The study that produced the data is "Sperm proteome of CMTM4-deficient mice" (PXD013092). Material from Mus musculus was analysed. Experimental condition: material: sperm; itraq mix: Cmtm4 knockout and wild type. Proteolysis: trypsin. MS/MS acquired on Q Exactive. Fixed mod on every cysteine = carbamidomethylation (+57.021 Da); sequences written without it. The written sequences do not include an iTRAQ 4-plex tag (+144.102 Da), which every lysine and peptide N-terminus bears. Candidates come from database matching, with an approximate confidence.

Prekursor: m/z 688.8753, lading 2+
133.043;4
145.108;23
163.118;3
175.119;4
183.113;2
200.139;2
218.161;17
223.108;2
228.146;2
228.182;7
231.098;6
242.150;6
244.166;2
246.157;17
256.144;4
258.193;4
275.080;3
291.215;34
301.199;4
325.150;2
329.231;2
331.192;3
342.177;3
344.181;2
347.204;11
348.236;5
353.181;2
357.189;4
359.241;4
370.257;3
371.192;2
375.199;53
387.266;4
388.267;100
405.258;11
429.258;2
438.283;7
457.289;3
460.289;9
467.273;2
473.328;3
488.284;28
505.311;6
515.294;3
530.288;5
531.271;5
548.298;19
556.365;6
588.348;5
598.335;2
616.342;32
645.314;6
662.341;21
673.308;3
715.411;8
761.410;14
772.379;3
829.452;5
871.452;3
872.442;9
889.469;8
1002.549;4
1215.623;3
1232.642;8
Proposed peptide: TEIQVNCPK
Probability: 0.99
PTMs: only the fixed ones
Chemical formula: C53[13C]6H101N15[15N]2O18S
Theoretical neutral mass: 1375.7373 Da
Share of listed intensity explained: 79%
Bond coverage: 8 of 8
Organism: Mus musculus
Observed mass: 1375.736 Da
Annotation: {"291.215": "y1", "388.267": "y2", "548.298": "y3", "662.341": "y4", "761.410": "y5", "889.469": "y6", "1002.549": "y7", "246.157": "b1", "375.199": "b2", "488.284": "b3", "616.342": "b4", "715.411": "b5", "829.452": "b6", "370.257": "y2-H2O", "530.288": "y3-H2O", "531.271": "y3-NH3", "645.314": "y4-NH3", "872.442": "y6-NH3", "357.189": "b2-H2O", "598.335": "b4-H2O", "218.161": "a1", "347.204": "a2", "460.289": "a3", "588.348": "a4", "242.150": "internal-IQ", "275.080": "internal-NC", "342.177": "internal-QVN", "353.181": "internal-EIQ-H2O", "371.192": "internal-EIQ", "133.043": "imm(C(cam))", "145.108": "tag ion"}